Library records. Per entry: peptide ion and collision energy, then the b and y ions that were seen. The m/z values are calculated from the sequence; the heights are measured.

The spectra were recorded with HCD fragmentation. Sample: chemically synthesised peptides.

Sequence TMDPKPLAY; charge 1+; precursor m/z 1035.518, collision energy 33
182.081 1 y1
233.095 3 b2
253.118 7 y2
348.122 18 b3
366.202 4 y3
445.175 6 b4
463.255 100 y4
573.270 4 b5
591.350 11 y5
670.323 4 b6
688.403 77 y6
783.407 5 b7
854.444 8 b8

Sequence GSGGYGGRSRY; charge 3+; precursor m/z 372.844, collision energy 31
145.061 11 b2
182.081 2 y1
319.672 1 y5++
348.183 21 y6++
425.214 3 y3
429.714 15 y7++
458.225 35 y8++
486.736 100 y9++
530.252 2 y10++

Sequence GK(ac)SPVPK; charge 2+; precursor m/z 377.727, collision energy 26
147.113 16 y1
228.134 36 b2
244.166 100 y2
315.166 21 b3
343.234 4 y3
349.216 5 y6++
412.219 2 b4
440.287 11 y4
511.287 6 b5
527.319 44 y5

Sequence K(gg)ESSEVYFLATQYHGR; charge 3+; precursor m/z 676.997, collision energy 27
175.119 7 y1
232.140 11 y2
369.199 13 y3
372.188 17 b2
381.188 15 y6++
416.707 17 y7++
459.220 6 b3
469.217 13 b7++
473.249 11 y8++
532.263 29 y4
542.751 17 b8++
546.783 12 y9++
599.293 13 b9++
628.315 9 y10++
634.812 7 b10++
660.321 33 y5
675.294 8 b5
677.849 100 y11++
761.369 64 y6
774.363 43 b6
829.402 38 y14++
832.406 79 y7
893.923 9 y15++
937.426 52 b7
945.490 34 y8
1084.495 40 b8
1092.558 17 y9
1197.579 10 b9
1255.622 8 y10

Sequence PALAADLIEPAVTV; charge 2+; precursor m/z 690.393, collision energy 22
169.097 6 b2
219.134 100 y2
282.181 3 b3
318.202 7 y3
353.218 4 b4
424.255 4 b5
486.292 42 y5
539.282 9 b6
615.335 21 y6
652.366 14 b7
728.419 2 y7
765.451 29 b8
894.493 54 b9
1062.583 28 b11
1161.651 46 b12
1262.699 2 b13

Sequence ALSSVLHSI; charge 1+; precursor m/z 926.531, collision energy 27
356.193 100 y3
359.193 4 b4
458.261 22 b5
469.277 39 y4
568.345 6 y5
571.345 17 b6
655.377 8 y6
708.404 80 b7
742.409 9 y7
795.436 56 b8

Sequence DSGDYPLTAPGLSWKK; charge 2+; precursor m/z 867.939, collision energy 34
147.113 8 y1
203.066 27 b2
260.088 14 b3
275.208 12 y2
375.115 62 b4
461.287 12 y3
538.178 12 b5
548.319 16 y4
599.353 8 y11++
635.231 3 b6
661.403 3 y5
680.885 5 y12++
718.425 6 y6
815.477 100 y7
886.515 35 y8
987.562 37 y9
1100.646 18 y10
1197.699 84 y11
1360.762 6 y12

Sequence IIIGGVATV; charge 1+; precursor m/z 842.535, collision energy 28
219.134 18 y2
227.175 67 b2
290.171 17 y3
340.259 20 b3
389.239 4 y4
397.281 16 b4
446.261 8 y5
454.302 66 b5
503.282 29 y6
553.371 100 b6
616.366 64 y7
624.408 68 b7
725.456 32 b8
729.451 3 y8

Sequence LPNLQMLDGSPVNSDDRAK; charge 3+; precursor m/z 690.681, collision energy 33
147.113 6 y1
211.144 11 b2
325.187 22 b3
346.172 5 y6++
374.251 17 y3
403.194 11 y7++
438.271 9 b4
452.728 2 y8++
489.278 23 y4
501.254 52 y9++
544.770 4 y10++
566.330 15 b5
573.281 11 y11++
604.305 11 y5
630.794 5 y12++
687.336 10 y13++
691.337 41 y6
697.370 26 b6
752.857 10 y14++
805.380 100 y7
810.454 6 b7
816.886 8 y15++
873.428 11 y16++
904.448 26 y8
925.481 8 b8
930.449 10 y17++
978.976 5 y18++
982.503 7 b9
1001.501 52 y9
1069.535 11 b10
1088.533 2 y10
1145.555 10 y11
1260.582 9 y12
1373.666 4 y13

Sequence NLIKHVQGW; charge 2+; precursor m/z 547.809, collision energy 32
205.097 100 y1
228.134 78 b2
262.119 59 y2
341.218 27 b3
353.224 7 b6++
390.177 11 y3
417.253 13 b7++
434.245 12 y7++
490.787 15 y8++
606.372 35 b5
626.305 33 y5
705.441 34 b6
754.399 66 y6
833.499 17 b7
867.484 79 y7

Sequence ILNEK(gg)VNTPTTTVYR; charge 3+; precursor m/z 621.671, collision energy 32
175.119 11 y1
227.175 19 b2
338.182 7 y2
341.218 4 b3
419.227 20 y7++
437.251 8 y3
469.751 2 y8++
470.261 3 b4
538.298 12 y4
639.346 27 y5
697.375 6 y11++
712.399 4 b5
740.394 29 y6
761.897 3 y12++
811.467 4 b6
818.918 2 y13++
837.446 100 y7
925.510 1 b7
938.494 15 y8
1026.558 2 b8
1052.537 29 y9
1151.605 17 y10

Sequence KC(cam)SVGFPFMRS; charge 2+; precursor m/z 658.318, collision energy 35
106.050 1 y1
262.151 7 y2
289.133 26 b2
319.160 2 y5++
376.165 15 b3
388.692 1 b7++
393.191 7 y3
475.233 4 b4
532.255 6 b5
540.260 5 y4
605.797 2 b10++
637.313 68 y5
679.323 8 b6
784.381 17 y6
841.403 87 y7
923.444 3 b8
940.471 39 y8
1027.503 100 y9
1054.485 1 b9
1187.534 76 y10